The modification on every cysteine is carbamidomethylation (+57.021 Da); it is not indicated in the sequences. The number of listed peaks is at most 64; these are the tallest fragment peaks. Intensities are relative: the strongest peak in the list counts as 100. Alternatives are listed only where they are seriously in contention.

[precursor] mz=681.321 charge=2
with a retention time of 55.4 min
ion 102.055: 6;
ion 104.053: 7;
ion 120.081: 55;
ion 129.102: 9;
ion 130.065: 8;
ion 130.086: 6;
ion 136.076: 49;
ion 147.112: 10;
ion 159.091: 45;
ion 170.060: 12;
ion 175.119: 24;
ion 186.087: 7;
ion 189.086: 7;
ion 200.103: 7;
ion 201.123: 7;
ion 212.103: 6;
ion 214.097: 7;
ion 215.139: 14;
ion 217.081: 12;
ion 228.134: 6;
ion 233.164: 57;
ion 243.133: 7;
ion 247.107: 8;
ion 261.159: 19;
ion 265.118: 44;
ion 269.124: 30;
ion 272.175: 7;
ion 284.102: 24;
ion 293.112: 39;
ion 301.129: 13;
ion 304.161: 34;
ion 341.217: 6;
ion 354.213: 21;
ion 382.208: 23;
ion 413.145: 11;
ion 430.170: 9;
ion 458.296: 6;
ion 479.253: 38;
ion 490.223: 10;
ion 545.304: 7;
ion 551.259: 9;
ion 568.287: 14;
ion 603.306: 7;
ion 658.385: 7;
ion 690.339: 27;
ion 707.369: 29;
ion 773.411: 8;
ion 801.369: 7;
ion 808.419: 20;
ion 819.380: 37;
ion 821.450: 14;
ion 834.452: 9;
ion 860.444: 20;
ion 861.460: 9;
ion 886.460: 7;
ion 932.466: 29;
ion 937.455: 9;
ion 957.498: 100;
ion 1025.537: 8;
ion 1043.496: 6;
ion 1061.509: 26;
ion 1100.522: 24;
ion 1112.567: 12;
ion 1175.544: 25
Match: WNELESLADER
Confidence: 0.99
Competing matches: none
PTMs: none
Formula: C58H88N16O22
Bond coverage: 9 of 10
Source protein: Spectrin alpha chain, non-erythrocytic 1-like (LOC116308157, A0A6P8J9G7)
Protein positions: 1798-1808
Annotated peaks:
159.091 imm W
819.380 y7
304.161 y2
932.466 y8
690.339 y6
1061.509 y9
1175.544 y10
284.102 b2-17
175.119 y1
301.129 b2
413.145 b3-17
490.223 y4
430.170 b3
603.306 y5
801.369 y7-18
1043.496 y9-18
102.055 imm E

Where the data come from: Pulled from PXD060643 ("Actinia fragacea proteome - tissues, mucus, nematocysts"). The biological material was derived from Actinia fragacea. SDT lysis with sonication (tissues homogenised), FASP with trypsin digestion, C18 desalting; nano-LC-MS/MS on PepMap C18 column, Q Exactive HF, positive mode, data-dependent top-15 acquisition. Sample details: material: nematocysts; extract: SDT buffer protein extract, trypsin digest. Proteins were proteolysed with trypsin. The instrument in this experiment was Q Exactive HF.